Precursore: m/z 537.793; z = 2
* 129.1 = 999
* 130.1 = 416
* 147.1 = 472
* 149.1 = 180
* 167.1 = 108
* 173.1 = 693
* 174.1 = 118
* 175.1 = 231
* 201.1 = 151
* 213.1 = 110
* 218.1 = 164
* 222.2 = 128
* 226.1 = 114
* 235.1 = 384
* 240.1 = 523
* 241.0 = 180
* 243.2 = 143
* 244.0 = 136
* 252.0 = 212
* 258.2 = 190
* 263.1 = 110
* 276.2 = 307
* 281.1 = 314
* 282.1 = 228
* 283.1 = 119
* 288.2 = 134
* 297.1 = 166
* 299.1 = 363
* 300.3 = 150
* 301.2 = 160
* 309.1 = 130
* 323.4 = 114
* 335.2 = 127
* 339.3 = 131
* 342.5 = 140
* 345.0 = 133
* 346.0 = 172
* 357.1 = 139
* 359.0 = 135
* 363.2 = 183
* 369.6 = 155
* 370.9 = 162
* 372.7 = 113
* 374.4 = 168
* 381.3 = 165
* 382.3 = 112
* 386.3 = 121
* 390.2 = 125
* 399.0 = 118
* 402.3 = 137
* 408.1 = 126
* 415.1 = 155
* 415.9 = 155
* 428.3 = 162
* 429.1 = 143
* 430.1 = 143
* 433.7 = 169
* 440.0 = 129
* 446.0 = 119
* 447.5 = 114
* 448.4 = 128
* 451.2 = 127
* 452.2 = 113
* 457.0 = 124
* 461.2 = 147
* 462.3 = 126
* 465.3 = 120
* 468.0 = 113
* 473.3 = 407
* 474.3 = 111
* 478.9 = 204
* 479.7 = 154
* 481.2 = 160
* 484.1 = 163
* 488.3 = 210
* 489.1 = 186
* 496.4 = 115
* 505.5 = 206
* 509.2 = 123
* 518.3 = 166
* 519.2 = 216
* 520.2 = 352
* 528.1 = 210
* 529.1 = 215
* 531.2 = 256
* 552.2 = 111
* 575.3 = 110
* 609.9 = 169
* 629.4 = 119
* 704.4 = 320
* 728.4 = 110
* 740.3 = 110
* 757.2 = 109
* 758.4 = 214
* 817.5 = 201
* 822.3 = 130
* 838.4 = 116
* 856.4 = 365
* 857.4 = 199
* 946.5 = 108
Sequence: EKSADK(+42.01)GVAK (95%)
Modifications: acetylation on K6; Formula: C45H79N13O17; Monoisotopic mass: 1073.5717 Da; Bond coverage: 8 of 9; Precursor neutral mass: 1073.571 Da
Peak assignments: 147.1 y1; 218.1 y2; 374.4 y4; 817.5 y8; 473.3 y9++; 258.2 b2; 345.0 b3; 531.2 b5; 758.4 b7; 129.1 y1-H2O; 299.1 y3-H2O; 240.1 b2-H2O; 740.3 b7-H2O

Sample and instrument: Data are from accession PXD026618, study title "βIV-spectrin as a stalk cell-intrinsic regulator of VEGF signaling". The biological source of the sample is Mus musculus. Sample conditions: material: endothelial cells. Instrument used: Orbitrap Fusion Lumos. Fragment masses are of low resolution, good to about 0.5 m/z.